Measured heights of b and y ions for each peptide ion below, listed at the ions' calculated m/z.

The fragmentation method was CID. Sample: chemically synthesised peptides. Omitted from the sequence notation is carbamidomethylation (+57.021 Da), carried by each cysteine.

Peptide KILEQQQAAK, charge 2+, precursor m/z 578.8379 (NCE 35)
218.150: 8 y2+
242.186: 8 b2+
273.156: 6 y5++
289.187: 10 y3+
337.185: 6 y6++
355.270: 8 b3+
417.246: 9 y4+
434.748: 2 b7++
458.248: 8 y8++
470.267: 10 b8++
484.313: 15 b4+
505.785: 4 b9++
514.790: 14 y9++
545.304: 22 y5+
612.372: 5 b5+
673.363: 28 y6+
740.430: 8 b6+
802.405: 42 y7+
868.489: 9 b7+
915.489: 100 y8+
939.526: 23 b8+
1010.563: 40 b9+
1028.573: 53 y9+

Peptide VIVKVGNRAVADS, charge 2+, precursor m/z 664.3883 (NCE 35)
213.160: 8 b2+
221.077: 1 y2+
292.114: 1 y3+
312.228: 5 b3+
366.685: 1 y7++
391.182: 1 y4+
395.196: 1 y8++
433.782: 3 b8++
440.323: 6 b4+
462.219: 1 y5+
469.301: 3 b9++
508.778: 14 y10++
518.835: 14 b10++
539.392: 16 b5+
554.353: 6 b11++
558.312: 34 y11++
596.413: 3 b6+
611.867: 100 b12++
614.854: 5 y12++
618.321: 4 y6+
710.456: 1 b7+
732.363: 6 y7+
789.385: 49 y8+
866.557: 4 b8+
888.453: 44 y9+
937.594: 5 b9+
1016.548: 13 y10+
1036.663: 4 b10+
1107.700: 1 b11+
1115.617: 9 y11+
1222.727: 1 b12+
1228.701: 1 y12+

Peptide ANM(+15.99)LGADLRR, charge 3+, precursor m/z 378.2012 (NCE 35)
166.114: 1 y2++
175.119: 3 y1+
186.087: 8 b2+
222.656: 87 y3++
280.169: 2 y4++
315.688: 2 y5++
331.220: 1 y2+
333.123: 9 b3+
344.198: 61 y6++
400.741: 57 y7++
444.304: 1 y3+
446.207: 4 b4+
474.258: 100 y8++
479.742: 2 b9++
503.228: 1 b5+
531.280: 22 y9++
559.331: 1 y4+
574.265: 1 b6+
689.292: 10 b7+

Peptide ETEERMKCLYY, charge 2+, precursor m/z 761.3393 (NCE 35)
231.098: 1 b2+
323.146: 1 b5++
345.145: 36 y2+
360.140: 2 b3+
373.681: 1 y5++
439.201: 1 y6++
458.229: 3 y3+
489.183: 2 b4+
517.252: 6 y7++
532.729: 22 b8++
581.773: 34 y8++
589.271: 25 b9++
618.259: 19 y4+
645.284: 19 b5+
646.294: 15 y9++
670.802: 100 b10++
696.818: 47 y10++
746.354: 10 y5+
776.324: 28 b6+
877.395: 7 y6+
904.419: 78 b7+
1033.496: 13 y7+
1064.450: 14 b8+
1162.538: 7 y8+
1177.534: 42 b9+
1291.581: 6 y9+
1340.597: 2 b10+

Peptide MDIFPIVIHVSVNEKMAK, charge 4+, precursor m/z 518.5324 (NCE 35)
159.767: 1 y4+++
175.099: 1 y3++
218.150: 1 y2+
239.146: 1 y4++
247.075: 14 b2+
273.818: 1 y7+++
302.829: 1 y8+++
349.190: 1 y3+
360.159: 9 b3+
381.538: 1 y10+++
410.223: 1 y7++
419.232: 6 y11+++
452.255: 2 y12+++
453.739: 4 y8++
477.285: 2 y4+
489.950: 9 y13+++
503.273: 7 y9++
507.227: 8 b4+
522.301: 15 y14+++
571.803: 100 y10++
574.980: 1 b15+++
583.326: 1 b10++
604.280: 1 b5+
606.328: 2 y5+
609.018: 43 y16+++
618.660: 1 b16+++
626.842: 1 b11++
628.345: 7 y11++
642.339: 1 b17+++
676.376: 1 b12++
677.879: 7 y12++
717.364: 1 b6+
720.371: 3 y6+
733.397: 1 b13++
734.421: 7 y13++
782.948: 58 y14++
797.919: 1 b14++
816.432: 1 b7+
819.439: 1 y7+
856.482: 17 y15++
906.471: 3 y8+
927.486: 1 b16++
929.516: 1 b8+
970.537: 1 y17++
1005.540: 1 y9+
1142.599: 1 y10+
1255.683: 1 y11+

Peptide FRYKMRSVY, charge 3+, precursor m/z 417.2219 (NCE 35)
152.592: 1 b2++
182.081: 1 y1+
262.645: 1 y4++
298.171: 1 b4++
328.165: 1 y5++
363.691: 16 b5++
368.182: 1 y3+
392.213: 1 y6++
524.283: 6 y4+
534.792: 100 b8++
551.795: 3 y8++
595.335: 5 b4+
655.323: 10 y5+
726.376: 1 b5+
783.418: 1 y6+
882.477: 1 b6+
946.482: 1 y7+
969.509: 1 b7+

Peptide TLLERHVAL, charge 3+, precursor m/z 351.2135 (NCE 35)
132.102: 4 y1+
203.139: 2 y2+
215.139: 15 b2+
220.137: 1 y4++
298.187: 2 y5++
302.207: 1 y3+
307.187: 1 b5++
362.709: 2 y6++
375.716: 2 b6++
419.251: 100 y7++
425.251: 5 b7++
439.266: 1 y4+
457.266: 1 b4+
460.769: 22 b8++
475.793: 12 y8++
595.367: 1 y5+
613.367: 1 b5+
724.410: 1 y6+
750.426: 1 b6+

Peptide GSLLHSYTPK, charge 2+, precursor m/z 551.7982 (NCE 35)
244.166: 26 y2+
258.145: 15 b3+
298.158: 1 y5++
298.164: 1 b6++
345.213: 13 y3+
366.687: 23 y6++
371.229: 7 b4+
423.229: 28 y7++
430.219: 1 b8++
478.745: 3 b9++
479.771: 36 y8++
508.277: 36 y4+
508.288: 36 b5+
523.287: 6 y9++
595.309: 54 y5+
595.320: 54 b6+
732.367: 100 y6+
758.383: 9 b7+
845.452: 24 y7+
859.431: 40 b8+
956.484: 4 b9+
958.536: 2 y8+

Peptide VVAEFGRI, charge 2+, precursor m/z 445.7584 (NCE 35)
132.102: 1 y1+
199.144: 31 b2+
270.181: 7 b3+
288.203: 1 y2+
311.171: 1 y5++
345.224: 11 y3+
346.690: 5 y6++
380.211: 5 b7++
396.224: 2 y7++
399.224: 8 b4+
492.293: 20 y4+
546.292: 5 b5+
603.314: 1 b6+
621.336: 14 y5+
692.373: 100 y6+
759.415: 3 b7+
791.441: 2 y7+

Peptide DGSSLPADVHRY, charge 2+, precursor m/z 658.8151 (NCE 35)
260.088: 1 b3+
338.182: 5 y2+
347.120: 1 b4+
380.690: 1 y6++
429.217: 11 y7++
460.204: 6 b5+
475.241: 8 y3+
485.759: 4 y8++
529.275: 3 y9++
557.257: 1 b6+
568.278: 13 b11++
572.791: 4 y10++
574.310: 7 y4+
601.302: 19 y11++
628.294: 1 b7+
689.337: 4 y5+
743.321: 2 b8+
760.374: 3 y6+
842.389: 1 b9+
857.426: 100 y7+
970.510: 3 y8+
979.448: 4 b10+
1057.542: 1 y9+
1135.549: 1 b11+

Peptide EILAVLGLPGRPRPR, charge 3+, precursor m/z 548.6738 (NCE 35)
175.119: 1 y1+
243.134: 6 b2+
263.166: 1 y4++
272.172: 1 y2+
341.217: 1 y5++
356.218: 3 b3+
369.728: 1 y6++
418.254: 9 y7++
427.255: 4 b4+
428.273: 1 y3+
474.796: 7 y8++
503.307: 91 y9++
525.326: 1 y4+
526.324: 6 b5+
559.849: 99 y10++
560.348: 99 b11++
609.383: 74 y11++
639.408: 4 b6+
644.902: 73 y12++
681.427: 1 y5+
696.429: 1 b7+
701.444: 100 y13++
735.451: 1 b14++
738.448: 1 y6+
757.986: 1 y14++
809.513: 1 b8+
835.501: 1 y7+
906.566: 1 b9+
948.585: 1 y8+
963.587: 1 b10+
1005.606: 1 y9+
1118.691: 1 y10+
1119.688: 1 b11+

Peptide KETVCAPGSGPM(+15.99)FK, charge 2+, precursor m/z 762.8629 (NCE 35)
258.145: 9 b2+
294.181: 4 y2+
359.193: 4 b3+
370.176: 1 y7++
393.694: 1 b7++
422.205: 2 b8++
441.217: 2 y3+
454.221: 1 y9++
458.261: 10 b4+
494.232: 1 b10++
534.236: 2 y10++
538.269: 5 y4+
583.770: 2 y11++
595.291: 10 y5+
616.276: 2 b12++
618.292: 11 b5+
634.294: 1 y12++
682.323: 6 y6+
689.329: 47 b6+
698.815: 5 y13++
739.344: 7 y7+
786.381: 3 b7+
836.397: 100 y8+
843.403: 14 b8+
907.434: 32 y9+
930.435: 7 b9+
987.456: 7 b10+
1067.465: 42 y10+
1084.509: 1 b11+
1166.533: 9 y11+
1231.545: 4 b12+
1267.581: 19 y12+
1378.613: 4 b13+
1396.624: 9 y13+

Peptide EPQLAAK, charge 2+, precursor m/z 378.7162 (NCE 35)
147.113: 16 y1+
218.150: 100 y2+
227.103: 2 b2+
265.668: 10 y5++
289.187: 58 y3+
314.195: 39 y6++
355.161: 36 b3+
402.271: 77 y4+
468.245: 2 b4+
530.330: 11 y5+
539.282: 1 b5+
610.320: 4 b6+
627.382: 1 y6+

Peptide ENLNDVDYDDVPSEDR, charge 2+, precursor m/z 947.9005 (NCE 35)
290.146: 1 y2+
357.177: 1 b3+
419.188: 1 y3+
466.701: 1 y8++
471.220: 1 b4+
506.221: 1 y4+
548.233: 1 y9++
586.247: 3 b5+
603.273: 100 y5+
655.281: 1 y11++
685.315: 6 b6+
702.342: 10 y6+
800.342: 5 b7+
817.369: 7 y7+
826.358: 3 y14++
883.379: 2 y15++
932.396: 14 y8+
963.405: 1 b8+
1078.432: 3 b9+
1095.459: 11 y9+
1193.459: 5 b10+
1210.486: 29 y10+
1292.528: 31 b11+
1309.554: 6 y11+
1389.580: 1 b12+
1424.581: 4 y12+
1476.613: 1 b13+
1538.624: 4 y13+
1605.655: 1 b14+
1651.708: 1 y14+
1720.682: 1 b15+
1765.751: 1 y15+